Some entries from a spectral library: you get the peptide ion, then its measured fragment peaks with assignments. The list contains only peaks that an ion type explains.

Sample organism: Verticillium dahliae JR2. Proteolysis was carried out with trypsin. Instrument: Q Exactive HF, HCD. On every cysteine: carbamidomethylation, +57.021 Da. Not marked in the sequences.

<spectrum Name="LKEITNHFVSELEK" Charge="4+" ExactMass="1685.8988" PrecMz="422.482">
<mz_array>120.081 129.103 130.087 147.113 187.144 189.087 197.129 215.139 217.081 225.123 242.187 243.133 252.109 258.145 276.157 343.233 371.228 389.239 399.175 418.735 471.262 492.267 500.279 518.280 541.807 587.304 605.315 704.386 714.352 723.374 836.460 851.452</mz_array>
<intensity_array>549 999 263 372 126 46 112 216 84 31 150 106 77 444 262 82 146 386 36 221 34 98 185 97 31 30 169 30 35 37 121 40</intensity_array>
<label>"Imm-F" "y1-18" "y1-17" "y1" "int(IT-28)" "int(SE-28)" "int(IT-18)" "int(IT)" "int(SE)" "int(EI-18)" "b2" "int(EI)" "int(NH)" "y2-18" "y2" "a3" "b3" "y3" "int(NHF)" "b7(2+)" "b12(3+)" "b8(2+)" "y4-18" "y4" "b9(2+)" "y5-18" "y5" "y6" "y12-18(2+)" "y12(2+)" "b7" "y7"</label>
</spectrum>
P(correct): 0.99

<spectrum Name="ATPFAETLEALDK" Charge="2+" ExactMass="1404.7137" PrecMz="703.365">
<mz_array>102.056 120.081 129.102 130.086 145.097 147.113 173.092 187.145 191.117 197.129 215.139 217.134 219.113 244.129 245.129 252.134 262.139 314.171 316.166 375.224 415.220 417.213 445.208 446.263 470.237 546.255 575.305 608.317 617.322 659.336 688.392 789.436 918.479 971.510 972.511 989.516 1136.587 1233.634</mz_array>
<intensity_array>17 166 123 58 206 134 162 17 19 22 20 999 23 23 590 59 195 24 266 91 43 65 143 220 23 44 117 52 601 46 104 279 254 20 22 772 385 179</intensity_array>
<label>"Imm-E" "Imm-F" "y1-18" "y1-17" "a2" "y1" "b2" "int(TL-28)" "int(FA-28)" "int(TL-18)" "int(TL)" "int(PF-28)" "int(FA)" "y2-18" "int(PF)" "b3-18" "y2" "int(LEA)" "int(PFA)" "y3" "int(AETL)" "b4" "int(PFAE)" "y4" "b5-18" "int(PFAET)" "y5" "y11-18(2+)" "y11(2+)" "y12-17(2+)" "y6" "y7" "y8" "y9-18" "y9-18 iso1" "y9" "y10" "y11"</label>
</spectrum>
P(correct): 0.99

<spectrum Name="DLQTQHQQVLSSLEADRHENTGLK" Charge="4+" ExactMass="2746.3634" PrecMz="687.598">
<mz_array>201.124 229.118 230.114 266.124 317.221 357.177 367.171 417.204 477.760 490.237 495.231 532.311 570.792 635.313 691.844 721.372 735.374 769.884 770.384 778.887 797.739 826.922 833.399 835.426 840.423 876.440 884.961 940.475 948.997 979.462 1004.504 1013.017 1078.523 1081.554 1140.574</mz_array>
<intensity_array>999 187 58 62 44 69 77 48 72 65 46 60 57 130 90 137 175 51 60 500 155 61 59 756 46 46 130 56 79 106 59 66 65 91 42</intensity_array>
<label>"a2" "b2" "int(QT)" "int(QH)" "y3" "b3" "int(TQH)" "b7-18(2+)" "y8(2+)" "b8(2+)" "int(QTQH)" "y5" "y10(2+)" "y11(2+)" "y12(2+)" "y19(3+)" "y13(2+)" "y14-18(2+)" "y14-17(2+)" "y14(2+)" "y21(3+)" "y15-17(2+)" "b7-18" "y15(2+)" "y22(3+)" "y16-17(2+)" "y16(2+)" "y17-17(2+)" "y17(2+)" "b8" "y18-17(2+)" "y18(2+)" "b9" "y19(2+)" "y10"</label>
</spectrum>
P(correct): 0.99

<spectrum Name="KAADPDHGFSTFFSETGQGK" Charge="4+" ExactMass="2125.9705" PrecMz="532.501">
<mz_array>177.102 186.089 189.087 204.134 205.097 207.113 213.086 217.081 235.108 287.136 315.167 344.665 369.180 372.187 386.201 389.215 396.685 470.220 490.264 504.730 513.735 555.252 564.259 598.285 601.298 602.288 619.300 628.790 629.284 637.791 688.320 706.339 835.395 853.408</mz_array>
<intensity_array>69 75 102 408 96 367 69 203 87 138 186 63 65 78 431 536 284 284 935 189 189 583 185 89 175 62 339 158 202 79 234 999 63 182</intensity_array>
<label>"int(GF-28)" "int(GQ)" "int(ST)" "y2" "int(GF)" "int(FS-28)" "int(DP)" "int(SE)" "int(FS)" "int(TGQ)" "y3-17" "y7-18(2+)" "b4-17" "y4-17" "b4" "y4" "b8(2+)" "b9(2+)" "y5" "b10-18(2+)" "b10(2+)" "b11-18(2+)" "b11(2+)" "b6" "y6-18" "y6-17" "y6" "b12-18(2+)" "b12-17(2+)" "b12(2+)" "y7-18" "y7" "y8-18" "y8"</label>
</spectrum>
P(correct): 0.99